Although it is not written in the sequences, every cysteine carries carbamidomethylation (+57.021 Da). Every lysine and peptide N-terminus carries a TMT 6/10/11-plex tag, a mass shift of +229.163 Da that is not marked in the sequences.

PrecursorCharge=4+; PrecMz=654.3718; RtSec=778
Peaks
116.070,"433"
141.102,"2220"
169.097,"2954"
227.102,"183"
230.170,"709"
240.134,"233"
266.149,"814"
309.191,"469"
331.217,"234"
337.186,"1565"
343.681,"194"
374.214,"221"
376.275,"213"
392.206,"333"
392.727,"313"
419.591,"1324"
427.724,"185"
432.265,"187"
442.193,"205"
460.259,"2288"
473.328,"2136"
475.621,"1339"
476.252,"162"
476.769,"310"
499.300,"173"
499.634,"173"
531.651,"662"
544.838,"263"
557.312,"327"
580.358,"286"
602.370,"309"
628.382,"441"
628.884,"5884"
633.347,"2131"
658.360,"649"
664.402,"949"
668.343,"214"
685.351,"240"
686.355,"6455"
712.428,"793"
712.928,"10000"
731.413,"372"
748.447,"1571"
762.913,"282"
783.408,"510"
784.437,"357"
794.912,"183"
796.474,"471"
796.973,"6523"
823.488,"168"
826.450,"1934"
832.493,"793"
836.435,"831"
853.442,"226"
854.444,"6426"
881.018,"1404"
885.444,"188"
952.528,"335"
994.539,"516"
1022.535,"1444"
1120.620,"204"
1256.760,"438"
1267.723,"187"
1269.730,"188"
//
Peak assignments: 376.275 y1+, 473.328 y2+, 602.370 y3+, 731.413 y4+, 544.838 y5++, 580.358 y6++, 1256.760 y7+, 628.884 y7++, 419.591 y7+++, 664.402 y8++, 712.928 y9++, 475.621 y9+++, 748.447 y10++, 499.300 y10+++, 796.973 y11++, 531.651 y11+++, 832.493 y12++, 881.018 y13++, 331.217 b1+, 460.259 b2+, 557.312 b3+, 686.355 b4+, 783.408 b5+, 854.444 b6+, 1022.535 b8+, 823.488 y12-H2O++, 668.343 b4-H2O+, 836.435 b6-H2O+, 432.265 a2+, 658.360 a4+, 826.450 a6+, 994.539 a8+, 141.102 int PA-CO, 169.097 int PA, 227.102 int EP, 240.134 int APA, 266.149 int PAP, 337.186 int PAPA, 784.437 int PAKEE, 230.170 whole tag, 499.634 y10+++ M+1
Likeliest peptide: TEPEPAPAPAPAPAKEEPK
Match confidence: 0.99
Elemental formula: C110[13C]12H195N24[15N]3O35
Calculated monoisotopic mass: 2613.4623 Da
Intensity explained: 88%
Protein's organism: Chaetomium thermophilum
Observed mass: 2613.458 Da
Stretches of unproven order: none

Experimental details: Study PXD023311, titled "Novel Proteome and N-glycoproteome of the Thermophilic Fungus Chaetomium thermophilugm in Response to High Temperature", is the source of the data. Sampled organism(s): Thermochaetoides thermophila. The sample: strain: CGMCC 3.17990; material: mycelium; medium: CCM medium; time: 3 days growth; temperature: 30, 50 and 55 °C mixed in one TMT set; fraction: 6. The protease used was trypsin. Instrument = Q Exactive Plus; fragmentation = HCD.